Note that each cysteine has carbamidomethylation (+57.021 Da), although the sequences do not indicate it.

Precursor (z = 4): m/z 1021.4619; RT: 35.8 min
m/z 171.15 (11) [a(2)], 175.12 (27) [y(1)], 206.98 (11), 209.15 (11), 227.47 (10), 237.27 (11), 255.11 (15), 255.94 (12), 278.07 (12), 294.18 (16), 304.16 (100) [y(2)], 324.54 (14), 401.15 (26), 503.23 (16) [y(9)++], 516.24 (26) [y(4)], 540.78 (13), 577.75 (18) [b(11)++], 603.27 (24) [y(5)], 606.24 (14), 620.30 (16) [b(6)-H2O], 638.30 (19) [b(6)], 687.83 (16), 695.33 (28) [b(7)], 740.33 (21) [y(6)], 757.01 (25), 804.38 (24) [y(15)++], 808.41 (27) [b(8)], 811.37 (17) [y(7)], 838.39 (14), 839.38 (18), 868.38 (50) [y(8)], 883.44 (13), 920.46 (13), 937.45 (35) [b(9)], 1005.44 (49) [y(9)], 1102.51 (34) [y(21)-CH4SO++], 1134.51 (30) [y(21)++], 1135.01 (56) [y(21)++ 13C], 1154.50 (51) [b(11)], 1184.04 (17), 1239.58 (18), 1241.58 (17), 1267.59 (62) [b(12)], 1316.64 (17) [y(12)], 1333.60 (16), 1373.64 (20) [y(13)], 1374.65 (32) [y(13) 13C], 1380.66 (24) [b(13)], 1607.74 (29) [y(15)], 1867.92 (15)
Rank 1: VVACHAGLECGILGTNYPGM(ox)DMISFGPTIHGAHSPDER
ID confidence: tentative, 55%
Not ruled out: VVACHAGLECGILGTNYPGMDM(ox)ISFGPTIHGAHSPDER [tentative, 40%]
Positional isomers that this scan does not fully resolve.
Species: Flavobacterium johnsoniae | Measured neutral mass: 4081.818 Da

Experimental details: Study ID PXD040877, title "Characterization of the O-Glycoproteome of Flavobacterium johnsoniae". The material is from Flavobacterium johnsoniae UW101. Conditions of this sample: strain: UW101; material: soluble fraction; extract: SDS-PAGE gel bands, trypsin digest. Protease used: trypsin. Run on Orbitrap Fusion Lumos.